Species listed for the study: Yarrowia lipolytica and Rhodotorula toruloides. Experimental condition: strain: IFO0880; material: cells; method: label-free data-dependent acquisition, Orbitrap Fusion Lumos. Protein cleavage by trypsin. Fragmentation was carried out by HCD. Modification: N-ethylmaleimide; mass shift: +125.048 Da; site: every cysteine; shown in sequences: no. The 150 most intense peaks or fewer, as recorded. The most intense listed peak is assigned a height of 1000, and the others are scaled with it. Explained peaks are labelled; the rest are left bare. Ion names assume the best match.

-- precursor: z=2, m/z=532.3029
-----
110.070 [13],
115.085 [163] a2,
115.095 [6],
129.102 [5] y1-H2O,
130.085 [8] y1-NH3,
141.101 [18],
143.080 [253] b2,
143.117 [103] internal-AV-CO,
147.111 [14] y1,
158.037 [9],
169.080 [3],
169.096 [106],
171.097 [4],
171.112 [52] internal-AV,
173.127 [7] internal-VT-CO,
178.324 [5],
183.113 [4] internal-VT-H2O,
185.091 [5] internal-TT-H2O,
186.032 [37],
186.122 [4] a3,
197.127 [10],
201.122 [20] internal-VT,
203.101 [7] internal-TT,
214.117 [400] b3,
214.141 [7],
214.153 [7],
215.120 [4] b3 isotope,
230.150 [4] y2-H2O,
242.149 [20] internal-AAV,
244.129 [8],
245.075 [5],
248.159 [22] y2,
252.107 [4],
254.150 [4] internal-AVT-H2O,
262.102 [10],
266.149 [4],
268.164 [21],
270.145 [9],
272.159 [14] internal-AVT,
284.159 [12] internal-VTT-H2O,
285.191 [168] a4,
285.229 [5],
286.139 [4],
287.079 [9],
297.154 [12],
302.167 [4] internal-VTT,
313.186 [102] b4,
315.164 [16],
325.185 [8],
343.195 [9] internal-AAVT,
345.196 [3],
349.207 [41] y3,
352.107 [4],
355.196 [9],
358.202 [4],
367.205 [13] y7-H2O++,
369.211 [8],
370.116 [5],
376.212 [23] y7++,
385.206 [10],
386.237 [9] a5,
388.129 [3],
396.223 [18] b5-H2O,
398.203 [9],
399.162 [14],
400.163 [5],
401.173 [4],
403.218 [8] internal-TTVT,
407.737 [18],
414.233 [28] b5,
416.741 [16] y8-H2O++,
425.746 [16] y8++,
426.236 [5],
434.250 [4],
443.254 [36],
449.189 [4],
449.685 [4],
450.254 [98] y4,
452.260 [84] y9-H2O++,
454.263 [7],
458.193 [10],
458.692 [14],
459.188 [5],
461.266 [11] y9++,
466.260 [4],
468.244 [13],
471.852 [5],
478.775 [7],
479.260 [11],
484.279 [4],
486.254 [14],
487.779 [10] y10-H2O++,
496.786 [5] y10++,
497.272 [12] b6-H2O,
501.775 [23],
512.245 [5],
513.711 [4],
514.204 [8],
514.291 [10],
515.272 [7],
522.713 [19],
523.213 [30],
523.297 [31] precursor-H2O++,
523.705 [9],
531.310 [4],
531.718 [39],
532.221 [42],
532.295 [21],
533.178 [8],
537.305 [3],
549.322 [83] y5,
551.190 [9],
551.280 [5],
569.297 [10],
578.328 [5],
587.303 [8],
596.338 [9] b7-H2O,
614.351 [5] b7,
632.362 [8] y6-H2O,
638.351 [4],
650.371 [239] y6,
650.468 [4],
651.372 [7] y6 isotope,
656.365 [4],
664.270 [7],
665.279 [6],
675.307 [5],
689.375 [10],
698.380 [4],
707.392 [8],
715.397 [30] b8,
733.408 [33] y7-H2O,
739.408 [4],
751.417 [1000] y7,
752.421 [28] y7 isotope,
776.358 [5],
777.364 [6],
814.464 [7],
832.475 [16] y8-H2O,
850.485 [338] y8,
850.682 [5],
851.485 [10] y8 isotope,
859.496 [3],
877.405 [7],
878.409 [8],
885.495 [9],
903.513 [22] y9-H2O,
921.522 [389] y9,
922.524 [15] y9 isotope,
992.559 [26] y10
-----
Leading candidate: AAAVTTVTTTK [0.99]
PTMs: none | Chemical formula: C45H82N12O17 | Error: -0.8 ppm | Intensity explained: 81% | Cleavages seen: 10 of 10 | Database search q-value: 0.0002 | Neutral mass: 1062.591 Da | Residues whose order the peaks leave open: none